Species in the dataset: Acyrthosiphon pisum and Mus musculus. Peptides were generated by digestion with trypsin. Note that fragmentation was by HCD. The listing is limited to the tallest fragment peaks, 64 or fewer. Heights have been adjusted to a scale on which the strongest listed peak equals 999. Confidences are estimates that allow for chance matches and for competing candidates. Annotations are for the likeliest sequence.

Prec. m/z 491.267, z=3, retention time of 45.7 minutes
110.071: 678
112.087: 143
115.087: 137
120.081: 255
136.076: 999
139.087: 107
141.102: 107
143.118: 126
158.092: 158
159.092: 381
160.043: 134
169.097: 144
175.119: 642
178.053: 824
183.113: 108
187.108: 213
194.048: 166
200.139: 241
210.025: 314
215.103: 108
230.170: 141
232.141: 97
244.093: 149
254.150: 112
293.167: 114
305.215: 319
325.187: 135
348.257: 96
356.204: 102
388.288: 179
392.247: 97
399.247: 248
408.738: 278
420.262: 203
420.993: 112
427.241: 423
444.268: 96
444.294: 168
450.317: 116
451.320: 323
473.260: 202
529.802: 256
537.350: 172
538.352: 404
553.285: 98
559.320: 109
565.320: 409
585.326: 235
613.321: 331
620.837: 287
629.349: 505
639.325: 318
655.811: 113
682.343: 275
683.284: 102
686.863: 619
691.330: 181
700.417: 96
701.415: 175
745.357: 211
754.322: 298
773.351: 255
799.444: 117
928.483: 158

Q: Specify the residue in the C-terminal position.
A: Arginine (R).

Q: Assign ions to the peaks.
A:
- imm(R-NH3), 112.087
- y1-NH3, 158.092
- y1, 175.119
- a2, 187.108
- b2, 215.103
- y2, 232.141
- y7²⁺, 408.738
- y4, 444.294
- y8²⁺, 473.260
- y9²⁺, 529.802
- y5, 559.320
- y10²⁺, 565.320
- b11²⁺, 620.837
- y11²⁺, 629.349
- y12²⁺, 686.863
- y7-NH3, 799.444
- y8-NH3, 928.483

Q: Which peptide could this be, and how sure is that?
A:
1. VDQALETRDVIGR | firm